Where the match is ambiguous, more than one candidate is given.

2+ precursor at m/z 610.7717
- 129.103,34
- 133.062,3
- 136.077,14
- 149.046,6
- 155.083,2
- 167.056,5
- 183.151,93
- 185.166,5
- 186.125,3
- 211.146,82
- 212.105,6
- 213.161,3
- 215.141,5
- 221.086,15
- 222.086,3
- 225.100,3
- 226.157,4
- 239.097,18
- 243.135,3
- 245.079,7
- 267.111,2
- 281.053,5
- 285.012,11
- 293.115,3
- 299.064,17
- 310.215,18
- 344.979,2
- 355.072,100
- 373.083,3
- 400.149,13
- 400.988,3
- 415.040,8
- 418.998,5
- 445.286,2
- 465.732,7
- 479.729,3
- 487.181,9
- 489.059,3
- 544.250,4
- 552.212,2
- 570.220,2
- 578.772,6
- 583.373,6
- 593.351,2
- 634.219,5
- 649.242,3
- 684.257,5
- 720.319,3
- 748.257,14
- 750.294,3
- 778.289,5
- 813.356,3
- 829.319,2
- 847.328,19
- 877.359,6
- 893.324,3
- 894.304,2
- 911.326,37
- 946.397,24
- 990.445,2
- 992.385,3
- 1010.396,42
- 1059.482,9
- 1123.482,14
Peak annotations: 400.149 is y_3 +HED | 487.181 is y_4 +S | 634.219 is y_5 +M[Oxidation] | 748.257 is y_6 +N | 911.326 is y_7 +Y | 1010.396 is y_8 +V | 1123.482 is y_9 +L | 211.146 is b_2 +PL | 310.215 is b_3 +V | 479.729 is b_8^2+ | 544.250 is b_9^2+ +E | 245.079 is y_2-H2O | 570.220 is y_5-CH4SO | 847.328 is y_7-CH4SO | 894.304 is y_7-NH3 | 946.397 is y_8-CH4SO | 992.385 is y_8-H2O | 1059.482 is y_9-CH4SO | 183.151 is a_2 | 578.772 is parent-CH4SO^2+ | 185.166 is internal LV-CO | 213.161 is internal LV | 225.100 is internal SH | 267.111 is internal HE | 136.077 is immonium Y
Peptide call: PLVYNM[Oxidation]SHED [0.99]
Modifications: oxidation on M6
Matched intensity: 58%
Backbone bonds with an ion: 9 of 9
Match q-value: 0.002
Protein: 26S proteasome regulatory subunit 10B (PSMC6, P62333)
Measured neutral mass: 1219.529 Da

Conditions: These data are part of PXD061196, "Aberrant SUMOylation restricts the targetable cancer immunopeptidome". The sample derives from Homo sapiens. Conditions of this sample: strain: Karpas-1106P; material: cells (cell line); health: primary mediastinal large B-cell lymphoma; extract: HLA class-I bound peptides (W6/32 immunopurification). Enzyme field: none; sample not digested. Recorded with HCD fragmentation (instrument: Q Exactive).